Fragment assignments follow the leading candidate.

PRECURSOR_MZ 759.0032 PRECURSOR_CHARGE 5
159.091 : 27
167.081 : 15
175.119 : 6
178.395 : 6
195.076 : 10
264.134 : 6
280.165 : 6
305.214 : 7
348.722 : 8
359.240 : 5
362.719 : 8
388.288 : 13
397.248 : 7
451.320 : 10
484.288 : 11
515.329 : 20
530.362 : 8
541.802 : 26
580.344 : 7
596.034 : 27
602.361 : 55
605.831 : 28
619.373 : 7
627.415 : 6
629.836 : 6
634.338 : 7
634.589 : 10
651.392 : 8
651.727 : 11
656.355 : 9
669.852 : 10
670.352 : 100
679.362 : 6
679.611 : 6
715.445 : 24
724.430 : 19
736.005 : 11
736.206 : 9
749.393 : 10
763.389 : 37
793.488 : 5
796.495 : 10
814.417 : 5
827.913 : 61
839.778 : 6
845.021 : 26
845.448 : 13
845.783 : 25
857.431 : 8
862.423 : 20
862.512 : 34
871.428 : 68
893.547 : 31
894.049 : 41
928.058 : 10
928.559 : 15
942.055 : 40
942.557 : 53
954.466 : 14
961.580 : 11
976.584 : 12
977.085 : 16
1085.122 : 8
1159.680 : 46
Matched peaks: [(175.119, "y1 +R"), (359.240, "y3 +IA"), (515.329, "y5 +GV"), (602.361, "y6 +S"), (715.445, "y7 +I"), (862.512, "y8 +F"), (961.580, "y9 +V"), (1159.680, "y11 +PT"), (580.344, "y11++"), (796.495, "y12++ +K(tmtpro)"), (845.021, "y13++ +P"), (893.547, "y14++ +P"), (596.034, "y14+++"), (484.288, "b3++ +(tmtpro)-DK(tmtpro)D"), (541.802, "b4++ +D"), (605.831, "b5++ +Q"), (670.352, "b6++ +E"), (763.389, "b7++ +W"), (827.913, "b8++ +E"), (871.428, "b9++ +S"), (928.058, "y15-H3PO4++"), (976.584, "y16-H3PO4++"), (862.423, "b9-H2O++"), (954.466, "b11-H3PO4++"), (530.362, "int. PK(tmtpro)"), (627.415, "int. PPK(tmtpro)"), (159.091, "imm. W"), (305.214, "cleaved tag"), (894.049, "y14++ isotope"), (928.559, "y15-H3PO4++ isotope"), (977.085, "y16-H3PO4++ isotope")]
Sequence: (tmtpro)-DK(tmtpro)DDQEWESPS(ph)PPK(tmtpro)PTVFISGVIAR - fairly high, 95%
Modified residues: a TMTpro tag on the N-terminus, a TMTpro tag on K2, phosphorylation on S11 and a TMTpro tag on K14
Chemical formula: C149[13C]21H268N35[15N]6O53P
Error: -0.1 ppm
Matched intensity: 68%
Cleavages seen: 18 of 24
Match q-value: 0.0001
Taxon: Homo sapiens
Precursor neutral mass: 3789.980 Da

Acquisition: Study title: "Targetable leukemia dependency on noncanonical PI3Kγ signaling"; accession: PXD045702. Source organism: Homo sapiens. Sample conditions: extract: phosphopeptide enrichment (Fe-NTA). For digestion, trypsin was used. The spectra come from Orbitrap Fusion Lumos, and fragmentation was by HCD.